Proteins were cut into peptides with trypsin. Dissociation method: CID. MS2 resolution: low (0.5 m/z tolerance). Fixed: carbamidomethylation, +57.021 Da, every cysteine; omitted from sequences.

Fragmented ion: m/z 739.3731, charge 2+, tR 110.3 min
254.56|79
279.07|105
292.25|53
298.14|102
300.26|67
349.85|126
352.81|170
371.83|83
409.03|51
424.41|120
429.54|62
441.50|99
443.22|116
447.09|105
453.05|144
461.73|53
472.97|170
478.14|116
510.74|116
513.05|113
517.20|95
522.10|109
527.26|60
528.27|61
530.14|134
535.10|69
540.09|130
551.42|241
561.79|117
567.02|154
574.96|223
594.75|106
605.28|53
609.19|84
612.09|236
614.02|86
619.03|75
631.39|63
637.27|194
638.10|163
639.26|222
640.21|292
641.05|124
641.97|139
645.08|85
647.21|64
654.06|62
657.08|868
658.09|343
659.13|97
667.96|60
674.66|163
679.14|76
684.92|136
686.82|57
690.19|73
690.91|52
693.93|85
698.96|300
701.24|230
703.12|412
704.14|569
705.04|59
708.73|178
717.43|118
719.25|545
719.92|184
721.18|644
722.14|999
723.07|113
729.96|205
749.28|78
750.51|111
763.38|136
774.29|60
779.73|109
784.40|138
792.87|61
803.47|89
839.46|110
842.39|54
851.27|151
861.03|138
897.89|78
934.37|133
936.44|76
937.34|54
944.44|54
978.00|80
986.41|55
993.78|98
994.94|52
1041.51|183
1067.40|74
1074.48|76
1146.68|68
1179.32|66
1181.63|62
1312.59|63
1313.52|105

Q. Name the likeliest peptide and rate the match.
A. (pyro)-QVVTEVTEATSALF [98%]

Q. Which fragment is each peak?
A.
639.26 → b6
1041.51 → b10
540.09 → b5
839.46 → y8
279.07 → y2
609.19 → y6
1067.40 → y10
1312.59 → b13
1181.63 → b12-H2O
292.25 → b3-H2O

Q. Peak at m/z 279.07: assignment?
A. The peak at m/z 279.07 is the ion y2, which here means the last 2 residues (LF), charge 1+.

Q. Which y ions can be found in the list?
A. y2, y6, y8 and y10.

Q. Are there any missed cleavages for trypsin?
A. No site was missed.